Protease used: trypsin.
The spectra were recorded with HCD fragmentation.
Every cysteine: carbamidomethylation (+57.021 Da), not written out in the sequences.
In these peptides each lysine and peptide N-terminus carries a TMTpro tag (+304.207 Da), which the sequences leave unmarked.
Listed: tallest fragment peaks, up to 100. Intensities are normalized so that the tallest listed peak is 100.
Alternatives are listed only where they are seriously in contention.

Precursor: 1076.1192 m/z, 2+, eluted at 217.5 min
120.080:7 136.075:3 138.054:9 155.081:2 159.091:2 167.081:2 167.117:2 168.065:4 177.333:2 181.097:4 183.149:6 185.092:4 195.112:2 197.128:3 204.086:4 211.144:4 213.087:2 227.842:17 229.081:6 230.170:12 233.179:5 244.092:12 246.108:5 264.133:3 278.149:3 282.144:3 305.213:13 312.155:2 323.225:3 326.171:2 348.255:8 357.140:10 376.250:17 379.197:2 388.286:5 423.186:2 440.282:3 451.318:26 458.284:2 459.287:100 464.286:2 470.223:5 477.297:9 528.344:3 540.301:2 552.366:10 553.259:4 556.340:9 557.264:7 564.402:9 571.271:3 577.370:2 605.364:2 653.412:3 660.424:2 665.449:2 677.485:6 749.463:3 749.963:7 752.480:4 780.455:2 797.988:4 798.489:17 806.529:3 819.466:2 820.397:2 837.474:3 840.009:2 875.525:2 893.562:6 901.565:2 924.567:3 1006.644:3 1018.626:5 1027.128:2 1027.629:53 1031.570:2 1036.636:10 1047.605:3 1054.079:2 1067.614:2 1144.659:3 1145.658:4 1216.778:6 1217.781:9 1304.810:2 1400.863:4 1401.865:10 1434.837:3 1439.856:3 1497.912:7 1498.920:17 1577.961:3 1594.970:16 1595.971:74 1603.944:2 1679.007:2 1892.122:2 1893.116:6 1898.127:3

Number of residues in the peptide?
It has 14 residues.

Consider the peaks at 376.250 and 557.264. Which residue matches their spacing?
Difference 181.014, in line with threonine (T) with phosphorylation (residue mass 181.014).

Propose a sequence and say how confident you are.
AT(+79.97)PPPSPLLSELLK
Confidence: 99%
Other possibilities: n/a

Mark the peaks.
264.133 PPS-H2O internal, 282.144 PPS internal, 305.213 cleaved tag, 348.255 a1, 376.250 b1, 379.197 PPPS internal, 451.318 y1, 459.287 b2-H3PO4, 540.301 PLLSE internal, 556.340 b3-H3PO4, 557.264 b2, 564.402 y2, 605.364 PPSPLL internal, 677.485 y3, 749.463 y11++, 797.988 y12++, 806.529 y4, 837.474 b6-H3PO4, 893.562 y5, 1006.644 y6, 1027.128 precursor-H3PO4++, 1047.605 b8-H3PO4, 1216.778 y8, 1217.781 y8 iso1, 1400.863 y10, 1497.912 y11, 1594.970 y12

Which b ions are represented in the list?
b1 and b2.

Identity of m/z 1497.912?
At m/z 1497.912: y11, corresponding to the last 11 residues (PPSPLLSELLK), charge 1+.

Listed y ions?
y1, y2, y3, y4, y5, y6, y8, y10, y11 and y12.

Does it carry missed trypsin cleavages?
Missed cleavages: none.